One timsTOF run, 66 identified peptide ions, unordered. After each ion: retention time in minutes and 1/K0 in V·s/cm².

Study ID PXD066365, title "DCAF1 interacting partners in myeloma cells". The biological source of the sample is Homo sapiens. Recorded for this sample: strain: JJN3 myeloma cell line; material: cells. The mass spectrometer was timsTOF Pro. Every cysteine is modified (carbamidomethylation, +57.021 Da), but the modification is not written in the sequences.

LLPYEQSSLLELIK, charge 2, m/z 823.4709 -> 1/K0 1.138, RT 104.5 min
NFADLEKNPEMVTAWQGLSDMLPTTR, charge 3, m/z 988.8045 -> 1/K0 1.006, RT 109.2 min
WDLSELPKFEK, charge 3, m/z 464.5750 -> 1/K0 0.811, RT 89.1 min
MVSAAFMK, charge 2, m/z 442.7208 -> 1/K0 0.781, RT 53.6 min
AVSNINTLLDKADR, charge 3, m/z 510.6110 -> 1/K0 0.785, RT 64.4 min
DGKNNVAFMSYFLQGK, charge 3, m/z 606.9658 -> 1/K0 0.879, RT 95.7 min
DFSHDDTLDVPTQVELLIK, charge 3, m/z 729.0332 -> 1/K0 0.892, RT 103.0 min
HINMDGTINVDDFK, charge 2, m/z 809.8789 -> 1/K0 1.033, RT 74.0 min
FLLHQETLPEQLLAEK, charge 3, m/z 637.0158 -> 1/K0 0.848, RT 90.1 min
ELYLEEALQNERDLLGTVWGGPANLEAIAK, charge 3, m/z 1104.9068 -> 1/K0 1.104, RT 116.3 min
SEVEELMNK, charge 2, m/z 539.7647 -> 1/K0 0.846, RT 52.8 min
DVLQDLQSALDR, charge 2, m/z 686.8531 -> 1/K0 0.966, RT 102.7 min
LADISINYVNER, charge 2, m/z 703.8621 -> 1/K0 0.979, RT 73.8 min
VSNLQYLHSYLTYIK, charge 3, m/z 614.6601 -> 1/K0 0.835, RT 91.7 min
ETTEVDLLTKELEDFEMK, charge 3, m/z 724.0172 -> 1/K0 0.880, RT 108.2 min
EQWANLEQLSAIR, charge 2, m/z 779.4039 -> 1/K0 1.003, RT 91.7 min
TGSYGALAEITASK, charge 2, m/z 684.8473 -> 1/K0 0.948, RT 68.2 min
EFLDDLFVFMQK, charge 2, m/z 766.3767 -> 1/K0 1.032, RT 114.1 min
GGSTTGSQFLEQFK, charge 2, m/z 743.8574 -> 1/K0 0.995, RT 75.8 min
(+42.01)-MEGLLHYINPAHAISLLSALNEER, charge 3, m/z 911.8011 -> 1/K0 1.051, RT 117.1 min
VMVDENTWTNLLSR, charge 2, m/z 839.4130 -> 1/K0 1.056, RT 96.5 min
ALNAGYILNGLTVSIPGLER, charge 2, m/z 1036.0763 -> 1/K0 1.194, RT 110.0 min
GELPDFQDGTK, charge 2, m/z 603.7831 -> 1/K0 0.853, RT 58.6 min
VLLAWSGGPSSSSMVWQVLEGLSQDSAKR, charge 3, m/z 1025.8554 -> 1/K0 1.153, RT 112.8 min
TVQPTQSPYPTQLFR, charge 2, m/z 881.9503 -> 1/K0 1.084, RT 79.4 min
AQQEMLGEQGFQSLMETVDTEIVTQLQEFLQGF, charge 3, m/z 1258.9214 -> 1/K0 1.187, RT 119.8 min
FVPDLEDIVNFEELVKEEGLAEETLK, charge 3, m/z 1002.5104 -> 1/K0 1.080, RT 114.7 min
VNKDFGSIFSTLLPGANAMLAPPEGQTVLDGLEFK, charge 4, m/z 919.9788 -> 1/K0 1.070, RT 115.3 min
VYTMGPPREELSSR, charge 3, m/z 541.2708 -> 1/K0 0.785, RT 52.7 min
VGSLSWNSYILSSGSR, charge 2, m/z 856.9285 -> 1/K0 1.070, RT 90.5 min
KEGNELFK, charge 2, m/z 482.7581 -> 1/K0 0.802, RT 38.6 min
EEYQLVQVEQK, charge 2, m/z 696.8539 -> 1/K0 0.979, RT 58.4 min
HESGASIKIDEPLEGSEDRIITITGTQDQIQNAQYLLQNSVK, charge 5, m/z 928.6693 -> 1/K0 0.965, RT 101.3 min
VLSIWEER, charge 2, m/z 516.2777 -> 1/K0 0.861, RT 70.3 min
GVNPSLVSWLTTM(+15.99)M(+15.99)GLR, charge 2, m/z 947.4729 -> 1/K0 1.130, RT 115.2 min
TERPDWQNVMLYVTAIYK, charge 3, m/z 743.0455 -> 1/K0 0.982, RT 108.3 min
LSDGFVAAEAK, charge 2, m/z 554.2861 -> 1/K0 0.879, RT 52.6 min
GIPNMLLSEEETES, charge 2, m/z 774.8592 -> 1/K0 1.010, RT 93.3 min
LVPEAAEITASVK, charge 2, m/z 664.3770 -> 1/K0 0.940, RT 71.3 min
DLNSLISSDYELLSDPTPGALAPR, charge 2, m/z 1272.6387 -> 1/K0 1.304, RT 111.6 min
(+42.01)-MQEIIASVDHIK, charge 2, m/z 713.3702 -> 1/K0 1.030, RT 104.5 min
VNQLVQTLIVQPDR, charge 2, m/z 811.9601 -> 1/K0 1.047, RT 83.9 min
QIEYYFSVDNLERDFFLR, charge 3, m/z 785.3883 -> 1/K0 0.974, RT 110.5 min
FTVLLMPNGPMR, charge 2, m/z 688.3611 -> 1/K0 0.943, RT 93.0 min
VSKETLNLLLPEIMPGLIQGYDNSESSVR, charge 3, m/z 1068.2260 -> 1/K0 1.064, RT 109.9 min
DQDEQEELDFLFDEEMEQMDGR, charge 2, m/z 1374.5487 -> 1/K0 1.324, RT 111.0 min
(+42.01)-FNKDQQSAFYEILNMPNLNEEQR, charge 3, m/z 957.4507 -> 1/K0 0.980, RT 100.1 min
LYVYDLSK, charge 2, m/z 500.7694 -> 1/K0 0.866, RT 65.0 min
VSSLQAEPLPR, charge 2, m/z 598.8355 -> 1/K0 0.899, RT 53.4 min
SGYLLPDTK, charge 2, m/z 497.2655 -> 1/K0 0.814, RT 54.2 min
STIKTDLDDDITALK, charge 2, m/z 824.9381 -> 1/K0 1.046, RT 75.1 min
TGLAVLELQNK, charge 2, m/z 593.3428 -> 1/K0 0.896, RT 73.4 min
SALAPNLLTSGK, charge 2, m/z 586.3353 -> 1/K0 0.885, RT 64.8 min
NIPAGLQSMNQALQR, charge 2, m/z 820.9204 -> 1/K0 1.032, RT 77.3 min
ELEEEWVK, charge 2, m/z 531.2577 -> 1/K0 0.846, RT 59.6 min
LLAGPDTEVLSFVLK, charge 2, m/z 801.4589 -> 1/K0 1.029, RT 107.7 min
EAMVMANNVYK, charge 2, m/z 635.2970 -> 1/K0 0.926, RT 55.0 min
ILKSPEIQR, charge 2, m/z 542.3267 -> 1/K0 0.862, RT 38.3 min
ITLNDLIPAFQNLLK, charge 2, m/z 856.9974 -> 1/K0 1.105, RT 116.6 min
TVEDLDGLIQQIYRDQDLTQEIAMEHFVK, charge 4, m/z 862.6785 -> 1/K0 1.029, RT 112.2 min
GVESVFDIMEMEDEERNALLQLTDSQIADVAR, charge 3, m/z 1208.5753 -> 1/K0 1.196, RT 116.4 min
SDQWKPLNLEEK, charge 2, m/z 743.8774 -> 1/K0 1.001, RT 61.1 min
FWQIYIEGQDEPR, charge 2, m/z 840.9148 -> 1/K0 1.069, RT 90.8 min
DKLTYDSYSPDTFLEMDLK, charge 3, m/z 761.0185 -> 1/K0 0.938, RT 99.3 min
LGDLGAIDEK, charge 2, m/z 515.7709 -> 1/K0 0.848, RT 56.3 min
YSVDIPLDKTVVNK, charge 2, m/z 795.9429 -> 1/K0 1.062, RT 72.0 min